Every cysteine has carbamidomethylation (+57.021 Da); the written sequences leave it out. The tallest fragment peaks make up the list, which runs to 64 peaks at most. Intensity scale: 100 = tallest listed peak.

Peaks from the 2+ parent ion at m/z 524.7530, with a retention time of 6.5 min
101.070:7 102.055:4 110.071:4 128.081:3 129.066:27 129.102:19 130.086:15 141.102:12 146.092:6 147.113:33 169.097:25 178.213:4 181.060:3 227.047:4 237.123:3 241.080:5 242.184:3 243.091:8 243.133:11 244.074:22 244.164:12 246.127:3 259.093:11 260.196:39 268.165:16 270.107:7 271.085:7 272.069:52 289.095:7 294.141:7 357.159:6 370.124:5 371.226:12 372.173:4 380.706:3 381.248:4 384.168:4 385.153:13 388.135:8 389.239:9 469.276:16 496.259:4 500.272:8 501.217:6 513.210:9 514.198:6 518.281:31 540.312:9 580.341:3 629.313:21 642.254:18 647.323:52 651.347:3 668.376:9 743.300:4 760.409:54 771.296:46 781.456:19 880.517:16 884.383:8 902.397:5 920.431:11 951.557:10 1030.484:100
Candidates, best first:
- QCLEEELK (0.99)
PTMs: only the fixed ones
Molecular formula: C43H73N11O17S
Monoisotopic mass: 1047.4907 Da
Error: +0.7 ppm
Explained intensity: 60%
Cleavages seen: 7 of 7
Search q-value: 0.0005
Measured neutral mass: 1047.491 Da
Order not shown by the fragments: none
Matched peaks:
- 760.41: y6
- 647.32: y5
- 272.07: b2-NH3
- 771.30: b6-H2O
- 260.20: y2
- 147.11: y1
- 518.28: y4
- 629.31: y5-H2O
- 129.10: y1-H2O
- 642.25: b5-H2O
- 130.09: y1-NH3
- 385.15: b3-NH3
- 371.23: y3-H2O
- 920.43: y7
- 259.09: EE internal
- 243.13: LE internal
- 513.21: b4-H2O
- 389.24: y3
- 500.27: y4-H2O
- 388.14: EEE internal
- 884.38: b7-H2O
- 271.09: b2-H2O
- 289.10: b2
- 101.07: a1
- 501.22: LEEE internal
- 514.20: b4-NH3
- 370.12: EEE-H2O internal
- 902.40: b7
- 241.08: EE-H2O internal
- 372.17: LEE internal
- 384.17: b3-H2O
- 102.06: E immonium
- 380.71: y6++
- 242.18: y2-H2O

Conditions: The enzyme used for digestion was trypsin. Instrument: Orbitrap Fusion Lumos.